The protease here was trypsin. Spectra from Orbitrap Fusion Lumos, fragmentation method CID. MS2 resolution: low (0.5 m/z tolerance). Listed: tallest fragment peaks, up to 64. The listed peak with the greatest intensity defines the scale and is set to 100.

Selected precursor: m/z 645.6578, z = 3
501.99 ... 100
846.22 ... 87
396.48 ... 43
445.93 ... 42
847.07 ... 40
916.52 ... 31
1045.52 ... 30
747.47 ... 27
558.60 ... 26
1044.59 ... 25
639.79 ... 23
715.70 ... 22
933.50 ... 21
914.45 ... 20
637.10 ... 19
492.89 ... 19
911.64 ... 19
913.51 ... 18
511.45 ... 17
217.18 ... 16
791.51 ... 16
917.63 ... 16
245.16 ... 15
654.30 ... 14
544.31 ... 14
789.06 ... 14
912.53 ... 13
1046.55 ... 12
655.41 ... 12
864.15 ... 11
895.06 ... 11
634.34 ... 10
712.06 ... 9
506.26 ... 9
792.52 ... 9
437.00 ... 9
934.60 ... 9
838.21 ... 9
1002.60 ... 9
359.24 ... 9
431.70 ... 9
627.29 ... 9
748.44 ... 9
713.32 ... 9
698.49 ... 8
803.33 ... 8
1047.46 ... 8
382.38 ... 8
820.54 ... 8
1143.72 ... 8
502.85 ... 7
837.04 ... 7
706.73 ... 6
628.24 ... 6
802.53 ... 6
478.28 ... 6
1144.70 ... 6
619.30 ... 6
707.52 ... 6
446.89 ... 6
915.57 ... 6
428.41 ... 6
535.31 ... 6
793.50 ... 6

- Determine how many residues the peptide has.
  The peptide is 15 residues long.

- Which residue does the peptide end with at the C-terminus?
  Residue: lysine (K).

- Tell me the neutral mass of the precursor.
  Taking the proton mass 1.00728 off the m/z and then multiplying by 3 gives 1933.952 Da.

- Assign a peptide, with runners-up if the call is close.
  IMNFQWLPPSHYHHK, probability 99%

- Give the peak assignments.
  1002.60  y8
501.99  y8(2+)
715.70  y11(2+)
789.06  y12(2+)
846.22  y13(2+)
911.64  y14(2+)
245.16  b2
359.24  b3
506.26  b4
634.34  b5
820.54  b6
933.50  b7
895.06  b14(2+)
837.04  y13-H2O(2+)
802.53  b6-H2O
803.33  b6-NH3
217.18  a2
478.28  a4
558.60  y9(2+) or y13-H2O(3+)
639.79  p-H2O(3+)
934.60  b7 13C

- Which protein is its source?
  Glycosyltransferase family 1 protein (L860_04240, A0A9X5LUZ8), residues 94 to 108.

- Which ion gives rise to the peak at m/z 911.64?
  m/z: 911.64 | Ion: y14(2+) | Description: the last 14 residues (MNFQWLPPSHYHHK), charge 2+

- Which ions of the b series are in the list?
  b2, b3, b4, b5, b6, b7 and b14.